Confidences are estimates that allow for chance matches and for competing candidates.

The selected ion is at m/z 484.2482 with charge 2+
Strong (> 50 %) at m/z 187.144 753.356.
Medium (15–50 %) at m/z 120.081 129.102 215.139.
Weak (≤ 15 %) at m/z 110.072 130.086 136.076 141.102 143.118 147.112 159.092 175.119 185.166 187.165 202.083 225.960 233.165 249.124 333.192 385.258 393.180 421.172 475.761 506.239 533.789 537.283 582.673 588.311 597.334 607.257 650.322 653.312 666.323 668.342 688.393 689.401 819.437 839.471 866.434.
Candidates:
- TLSEGFWK: high
Modifications: none
Formula: C46H66N10O13
Calculated mass: 966.4811 Da
Cleavages seen: 6 of 7
Specificity: one end was not made by the enzyme
Order taken from the database: G5-F6
Marked peaks:
120.081: F immonium
129.102: y1-H2O+
130.086: y1-NH3+
147.112: y1+
159.092: W immonium
187.144: a2+
215.139: b2+
333.192: y2+
421.172: SEGF internal
537.283: y4+
666.323: y5+
753.356: y6+
866.434: y7+

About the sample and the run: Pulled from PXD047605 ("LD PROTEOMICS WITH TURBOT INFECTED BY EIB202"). In terms of species, the sample is from Scophthalmus maximus. Recorded for this sample: material: liver lipid droplets; time: 48 hours post-injection; treatment: PBS injection (control). Proteins were proteolysed with trypsin. Fragment spectra were generated by HCD and measured on Q Exactive HF.